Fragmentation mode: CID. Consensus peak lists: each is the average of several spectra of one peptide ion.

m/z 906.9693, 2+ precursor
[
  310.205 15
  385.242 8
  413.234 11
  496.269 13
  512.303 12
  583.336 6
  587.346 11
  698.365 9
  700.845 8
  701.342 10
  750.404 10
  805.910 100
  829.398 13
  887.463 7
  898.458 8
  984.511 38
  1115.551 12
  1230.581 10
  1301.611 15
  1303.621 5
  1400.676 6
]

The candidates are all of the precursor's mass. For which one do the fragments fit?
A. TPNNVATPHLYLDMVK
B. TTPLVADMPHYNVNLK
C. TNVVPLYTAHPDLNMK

B, TTPLVADMPHYNVNLK.

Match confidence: firm
Annotation: y14(2+) (805.910); y8 (984.511); y11 (1301.611); internal PLV (310.205); internal PLVAD (496.269); b8 (829.398); b5 (512.303); y9 (1115.551); y5 (587.346); b4 (413.234); y10 (1230.581); y12(2+)+i (701.342); y6 (750.404); b7 (698.365); a4 (385.242); y12(2+) (700.845); y7 (887.463); b6 (583.336); y12 (1400.676)